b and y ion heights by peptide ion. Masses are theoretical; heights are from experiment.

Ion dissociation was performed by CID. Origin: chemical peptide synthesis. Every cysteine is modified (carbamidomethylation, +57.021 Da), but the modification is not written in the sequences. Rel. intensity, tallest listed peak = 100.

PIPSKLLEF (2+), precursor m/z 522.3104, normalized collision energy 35
833.477   100 <y7>; 211.144   26 <b2>; 417.242   23 <y7^2>; 439.771   6 <b8^2>; 375.250   3 <b7^2>; 878.535   3 <b8>
166.086   2 <y1>; 473.784   2 <y8^2>; 749.492   2 <b7>

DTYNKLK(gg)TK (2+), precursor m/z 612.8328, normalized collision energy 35
555.319   100 <y8^2>; 603.382   92 <y4>; 504.795   42 <y7^2>; 490.298   26 <y3>; 977.505   21 <b7>; 845.520   20 <y6>
731.477   14 <y5>; 248.160   10 <y2>; 735.367   10 <b6>; 1078.553   10 <b8>; 1008.584   8 <y7>; 423.264   6 <y6^2>
494.188   3 <b4>; 622.283   2 <b5>; 489.256   1 <b7^2>

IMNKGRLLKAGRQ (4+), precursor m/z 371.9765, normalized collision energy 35
457.938   100 <y12^3>; 414.258   56 <y11^3>; 499.815   5 <y9^2>; 360.199   4 <y3>; 431.236   4 <y4>; 446.943   4 <b12^3>
471.304   4 <y8^2>; 527.831   3 <b9^2>; 216.122   2 <y4^2>; 563.862   2 <y10^2>; 620.883   1 <y11^2>

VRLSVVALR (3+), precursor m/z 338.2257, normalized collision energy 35
359.240   100 <y3>; 327.719   84 <b6^2>; 229.658   67 <y4^2>; 555.361   59 <b5>; 458.309   39 <y4>; 288.203   26 <y2>
278.184   18 <b5^2>; 363.237   17 <b7^2>; 180.124   9 <y3^2>; 456.293   9 <b4>; 279.192   6 <y5^2>; 654.430   6 <b6>
175.119   5 <y1>; 419.779   3 <b8^2>; 457.301   3 <y8^2>; 557.377   3 <y5>; 228.650   2 <b4^2>; 256.177   1 <b2>
322.708   1 <y6^2>

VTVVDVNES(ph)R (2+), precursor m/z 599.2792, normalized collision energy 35
799.298   100 <y6>; 898.367   57 <y7>; 997.435   43 <y8>; 499.221   36 <y8^2>; 585.203   36 <y4>; 399.260   28 <b4>
514.287   19 <b5>; 300.192   17 <b3>; 684.271   17 <y5>; 549.745   15 <y9^2>; 201.123   13 <b2>; 471.160   9 <y3>
613.356   8 <b6>; 400.153   5 <y6^2>; 342.117   4 <y2>; 449.687   3 <y7^2>; 856.441   3 <b8>; 1098.483   3 <y9>
727.398   2 <b7>; 175.119   1 <y1>; 1023.439   1 <b9>

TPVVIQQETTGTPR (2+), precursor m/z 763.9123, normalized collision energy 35
1130.580   100 <y10>; 1017.496   87 <y9>; 889.437   53 <y8>; 272.172   38 <y2>; 397.245   36 <b4>; 632.336   36 <y6>
1229.648   33 <y11>; 531.289   32 <y5>; 1255.653   27 <b12>; 373.219   26 <y3>; 510.329   26 <b5>; 298.176   23 <b3>
895.488   19 <b8>; 638.387   17 <b6>; 1154.605   17 <b11>; 430.241   16 <y4>; 713.388   12 <y13^2>; 996.536   12 <b9>
1097.584   7 <b10>; 381.193   6 <y7^2>; 615.328   6 <y11^2>; 664.862   6 <y12^2>; 1328.717   6 <y12>; 565.794   5 <y10^2>
1352.706   4 <b13>; 445.222   2 <y8^2>; 509.252   2 <y9^2>

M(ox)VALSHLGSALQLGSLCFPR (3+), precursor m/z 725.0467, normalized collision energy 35
669.366   100 <b13^2>; 836.408   63 <y7>; 612.824   54 <b12^2>; 697.877   39 <b14^2>; 579.271   33 <y4>; 877.950   33 <b17^2>
951.484   29 <b18^2>; 595.821   26 <y10^2>; 779.387   21 <y6>; 797.935   19 <b16^2>; 949.492   18 <y8>; 692.355   15 <y5>
419.240   14 <y3>; 983.498   14 <b10>; 548.795   13 <b11^2>; 741.393   11 <b15^2>; 1096.582   11 <b11>; 655.323   9 <b6>
272.172   8 <y2>; 475.250   7 <y8^2>; 825.429   7 <b8>; 703.366   6 <y13^2>; 928.496   6 <y17^2>; 1000.011   6 <b19^2>
1077.551   6 <y9>; 1224.641   6 <b12>; 318.148   4 <b3>; 492.253   4 <b10^2>; 539.279   4 <y9^2>; 674.856   4 <y12^2>
964.015   4 <y18^2>; 413.218   3 <b8^2>; 456.734   3 <b9^2>; 631.340   3 <y11^2>; 768.407   3 <b7>; 828.438   3 <y15^2>
431.232   2 <b4>; 1190.635   2 <y10>; 418.708   1 <y7^2>; 871.954   1 <y16^2>; 912.461   1 <b9>

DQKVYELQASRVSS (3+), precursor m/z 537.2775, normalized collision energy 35
502.756   100 <b8^2>; 709.375   99 <b12^2>; 752.891   73 <b13^2>; 606.321   58 <y6>; 659.841   32 <b11^2>; 438.727   29 <b7^2>
424.235   19 <y8^2>; 683.870   16 <y12^2>; 734.379   16 <y7>; 317.663   15 <b5^2>; 763.362   15 <b6>; 367.693   12 <y7^2>
448.251   12 <y4>; 876.446   11 <b7>; 244.093   8 <b2>; 581.791   8 <b10^2>; 193.082   7 <y2>; 471.256   7 <b4>
570.288   7 <y10^2>; 634.320   7 <b5>; 372.188   5 <b3>; 488.757   5 <y9^2>; 292.150   4 <y3>; 303.664   4 <y6^2>
382.185   3 <b6^2>; 619.822   3 <y11^2>; 847.463   1 <y8>; 1004.505   1 <b8>

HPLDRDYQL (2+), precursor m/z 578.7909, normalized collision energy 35
510.261   100 <y8^2>; 513.244   64 <b8^2>; 922.463   48 <y7>; 1019.516   45 <y8>; 235.119   33 <b2>; 734.358   11 <b6>
809.379   11 <y6>; 449.214   8 <b7^2>; 423.224   6 <y3>; 694.352   6 <y5>; 463.230   4 <b4>; 897.421   4 <b7>
260.160   3 <y2>; 348.203   3 <b3>; 538.251   3 <y4>; 367.683   2 <b6^2>

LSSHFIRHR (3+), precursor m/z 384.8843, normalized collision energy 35
476.765   100 <y7^2>; 520.281   82 <y8^2>; 312.178   18 <y2>; 433.249   13 <y6^2>; 489.767   11 <b8^2>; 364.719   7 <y5^2>
175.119   6 <y1>; 201.123   6 <b2>; 468.279   4 <y3>; 234.643   2 <y3^2>; 291.185   1 <y4^2>

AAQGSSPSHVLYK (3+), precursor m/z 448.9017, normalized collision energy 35
537.783   100 <y10^2>; 601.812   63 <y11^2>; 422.240   15 <y7^2>; 509.272   14 <y9^2>; 143.081   9 <b2>; 271.140   9 <b3>
465.756   8 <y8^2>; 637.330   6 <y12^2>; 328.162   3 <b4>; 415.194   3 <b5>; 423.260   1 <y3>; 843.472   1 <y7>

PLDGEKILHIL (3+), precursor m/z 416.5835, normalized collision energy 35
502.282   100 <b9^2>; 558.824   34 <b10^2>; 519.303   31 <y9^2>; 575.845   26 <y10^2>; 245.186   15 <y2>; 461.790   15 <y8^2>
495.329   14 <y4>; 304.710   12 <y5^2>; 326.171   12 <b3>; 512.235   10 <b5>; 368.758   8 <y6^2>; 608.413   8 <y5>
640.330   8 <b6>; 211.144   7 <b2>; 382.245   6 <y3>; 377.211   5 <b7^2>; 132.102   4 <y1>; 383.193   3 <b4>
433.279   3 <y7^2>; 320.669   2 <b6^2>

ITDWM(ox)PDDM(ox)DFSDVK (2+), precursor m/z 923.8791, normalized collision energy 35
1184.478   100 <y10>; 663.281   31 <b5>; 1331.513   12 <y11>; 759.300   10 <y12^2>; 816.813   9 <y13^2>; 595.309   6 <y5>
666.260   5 <y11^2>; 857.371   5 <y7>; 972.398   5 <y8>; 516.245   4 <b4>; 867.337   4 <y14^2>; 448.240   3 <y4>
710.336   3 <y6>; 760.333   3 <b6>; 1252.450   3 <b10>; 1601.577   3 <b13>; 875.360   2 <b7>; 990.387   2 <b8>
1087.425   2 <y9>; 1137.423   2 <b9>; 1399.518   2 <b11>; 1700.646   2 <b14>; 330.166   1 <b3>; 1632.619   1 <y13>